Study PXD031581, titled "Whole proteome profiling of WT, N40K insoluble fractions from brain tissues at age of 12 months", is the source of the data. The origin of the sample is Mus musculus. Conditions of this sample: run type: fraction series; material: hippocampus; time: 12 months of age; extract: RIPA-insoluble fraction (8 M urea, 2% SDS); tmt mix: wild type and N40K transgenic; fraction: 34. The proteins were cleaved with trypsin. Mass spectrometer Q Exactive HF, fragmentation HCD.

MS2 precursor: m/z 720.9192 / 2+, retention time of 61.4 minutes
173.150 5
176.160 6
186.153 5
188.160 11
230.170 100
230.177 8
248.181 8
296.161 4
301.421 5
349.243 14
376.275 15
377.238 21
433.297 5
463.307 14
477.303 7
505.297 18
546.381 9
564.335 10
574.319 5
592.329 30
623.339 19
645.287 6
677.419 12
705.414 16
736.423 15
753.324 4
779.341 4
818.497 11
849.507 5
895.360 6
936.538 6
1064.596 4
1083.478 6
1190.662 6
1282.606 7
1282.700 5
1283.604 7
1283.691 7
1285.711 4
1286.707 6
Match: [+229.1629]-FQSIIC[+57.0215]SK[+229.1629]
Assignment confidence: very high
Mods: a TMT 6/10/11-plex tag on the N-terminus, carbamidomethylation on C6 and a TMT 6/10/11-plex tag on K8 | Error: +1.8 ppm | Share of listed intensity explained: 70% | Observed mass: 1439.824 Da
Explained peaks:
* 230.17 = cleaved tag
* 349.24 = a1+
* 376.28 = y1+
* 377.24 = b1+
* 463.31 = y2+
* 477.30 = a2+
* 505.30 = b2+
* 564.34 = a3+
* 574.32 = b3-H2O+
* 592.33 = b3+
* 623.34 = y3+
* 677.42 = a4+
* 705.41 = b4+
* 736.42 = y4+
* 818.50 = b5+
* 849.51 = y5+
* 936.54 = y6+
* 1064.60 = y7+